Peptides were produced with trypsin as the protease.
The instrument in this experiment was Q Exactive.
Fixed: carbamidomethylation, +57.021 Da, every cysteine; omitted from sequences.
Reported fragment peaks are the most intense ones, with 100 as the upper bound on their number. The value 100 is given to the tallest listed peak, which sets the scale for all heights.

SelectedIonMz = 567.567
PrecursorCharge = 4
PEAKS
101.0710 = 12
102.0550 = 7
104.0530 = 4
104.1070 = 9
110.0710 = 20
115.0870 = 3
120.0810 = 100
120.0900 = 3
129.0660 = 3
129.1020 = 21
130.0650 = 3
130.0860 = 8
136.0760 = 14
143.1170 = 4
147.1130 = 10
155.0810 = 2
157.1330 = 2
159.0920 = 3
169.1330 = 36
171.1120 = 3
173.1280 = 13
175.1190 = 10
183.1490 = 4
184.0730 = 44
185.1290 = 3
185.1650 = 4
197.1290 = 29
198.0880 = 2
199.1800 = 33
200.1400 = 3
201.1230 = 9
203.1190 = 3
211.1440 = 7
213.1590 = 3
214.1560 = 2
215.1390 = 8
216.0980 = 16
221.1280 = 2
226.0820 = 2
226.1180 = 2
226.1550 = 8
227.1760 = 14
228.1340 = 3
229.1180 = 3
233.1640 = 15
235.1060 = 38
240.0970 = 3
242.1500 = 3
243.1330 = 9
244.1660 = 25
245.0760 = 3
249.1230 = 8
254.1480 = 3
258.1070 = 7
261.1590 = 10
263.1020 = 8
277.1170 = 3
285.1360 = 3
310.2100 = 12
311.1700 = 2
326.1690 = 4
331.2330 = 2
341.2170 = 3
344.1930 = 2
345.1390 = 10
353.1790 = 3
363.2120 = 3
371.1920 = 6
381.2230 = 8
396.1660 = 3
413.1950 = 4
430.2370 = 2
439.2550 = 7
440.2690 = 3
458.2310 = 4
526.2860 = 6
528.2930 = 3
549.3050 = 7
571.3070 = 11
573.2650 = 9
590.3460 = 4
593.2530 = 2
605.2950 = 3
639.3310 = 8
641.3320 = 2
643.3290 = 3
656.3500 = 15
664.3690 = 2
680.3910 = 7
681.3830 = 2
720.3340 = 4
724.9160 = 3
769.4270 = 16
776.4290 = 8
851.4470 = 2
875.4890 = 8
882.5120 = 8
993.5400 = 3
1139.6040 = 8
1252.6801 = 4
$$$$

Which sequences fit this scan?
LLSQEFTPVIEQLLQFHPK, probability 0.99

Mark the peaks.
mz,ion
120.0810,F immonium
199.1800,a2
244.1660,y2
129.1020,y1-H2O
110.0710,H immonium
769.4270,y6
656.3500,y5
227.1760,b2
101.0710,Q immonium
310.2100,int PVI
571.3070,b5
147.1130,y1
345.1390,int SQE
130.0860,y1-NH3
381.2230,y3
1139.6040,y9
226.1550,y2-H2O
882.5120,y7
639.3310,y5-NH3
102.0550,E immonium
439.2550,int PVIE
680.3910,int PVIEQL
371.1920,int IEQ
1252.6801,y10
413.1950,int QFH
528.2930,y4
353.1790,int IEQ-H2O
724.9160,y12++
993.5400,y8-NH3
363.2120,y3-H2O

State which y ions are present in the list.
y1, y2, y3, y4, y5, y6, y7, y9, y10 and y12.